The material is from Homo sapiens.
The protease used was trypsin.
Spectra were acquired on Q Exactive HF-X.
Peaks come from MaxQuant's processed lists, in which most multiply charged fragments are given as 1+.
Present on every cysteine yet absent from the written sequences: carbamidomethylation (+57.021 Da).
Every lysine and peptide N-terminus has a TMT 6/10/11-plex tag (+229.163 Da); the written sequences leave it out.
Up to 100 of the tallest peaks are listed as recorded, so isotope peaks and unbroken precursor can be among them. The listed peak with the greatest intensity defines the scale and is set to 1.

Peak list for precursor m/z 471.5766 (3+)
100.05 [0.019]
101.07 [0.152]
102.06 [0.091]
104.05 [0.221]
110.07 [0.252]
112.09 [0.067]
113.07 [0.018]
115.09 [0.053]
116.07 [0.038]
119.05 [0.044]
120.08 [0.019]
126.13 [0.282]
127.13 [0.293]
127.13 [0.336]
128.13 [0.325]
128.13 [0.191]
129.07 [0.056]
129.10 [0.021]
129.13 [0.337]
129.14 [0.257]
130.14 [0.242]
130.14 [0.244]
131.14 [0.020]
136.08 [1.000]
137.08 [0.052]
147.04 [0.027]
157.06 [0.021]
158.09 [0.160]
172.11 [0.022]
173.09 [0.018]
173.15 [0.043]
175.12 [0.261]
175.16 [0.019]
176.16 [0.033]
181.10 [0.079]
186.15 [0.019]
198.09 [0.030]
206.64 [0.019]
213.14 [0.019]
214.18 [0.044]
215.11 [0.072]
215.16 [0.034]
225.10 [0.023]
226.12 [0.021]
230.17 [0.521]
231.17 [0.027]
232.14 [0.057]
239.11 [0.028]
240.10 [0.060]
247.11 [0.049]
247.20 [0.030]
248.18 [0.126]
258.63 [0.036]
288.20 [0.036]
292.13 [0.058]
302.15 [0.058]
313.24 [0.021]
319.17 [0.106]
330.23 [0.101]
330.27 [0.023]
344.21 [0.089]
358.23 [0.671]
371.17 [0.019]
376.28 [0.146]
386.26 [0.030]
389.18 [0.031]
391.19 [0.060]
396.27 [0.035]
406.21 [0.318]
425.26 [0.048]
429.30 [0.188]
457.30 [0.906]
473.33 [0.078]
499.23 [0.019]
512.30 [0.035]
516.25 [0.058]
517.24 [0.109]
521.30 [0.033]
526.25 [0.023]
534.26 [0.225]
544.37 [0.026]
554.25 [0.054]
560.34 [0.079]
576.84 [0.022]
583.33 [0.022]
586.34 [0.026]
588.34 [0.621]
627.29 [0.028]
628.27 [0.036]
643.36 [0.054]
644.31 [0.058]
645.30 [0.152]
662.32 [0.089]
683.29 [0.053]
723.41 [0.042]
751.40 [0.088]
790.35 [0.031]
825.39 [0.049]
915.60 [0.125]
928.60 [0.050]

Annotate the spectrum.
y1 (175.12), y2 (232.14), y3 (319.17), y4 (406.21), y5 (534.26), y6 (662.32), y7 (825.39), b1 (358.23), b2 (457.30), b3 (588.34), b4 (751.40), y1-NH3 (158.09), y2-NH3 (215.11), y3-NH3 (302.15), y4-NH3 (389.18), y5-H2O (516.25), y5-NH3 (517.24), y5-H2O^2+ (258.63), y6-H2O (644.31), y6-NH3 (645.30), a1 (330.23), a2 (429.30), a3 (560.34), a4 (723.41), YQ internal (292.13), immonium Q (101.07), immonium M (104.05), immonium R-NH3 (112.09), immonium Y (136.08), whole tag (230.17), reporter ion (126.13), reporter ion (127.13), reporter ion (127.13), reporter ion (128.13), reporter ion (128.13), reporter ion (129.13), reporter ion (129.14), reporter ion (130.14), reporter ion (130.14), reporter ion (131.14), immonium Y M+1 (137.08), whole tag M+1 (231.17)

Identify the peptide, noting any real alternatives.
QVMYQQSSGR
Probability: 99%
Lower-ranked matches: none found

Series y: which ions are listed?
y1, y2, y3, y4, y5, y6 and y7.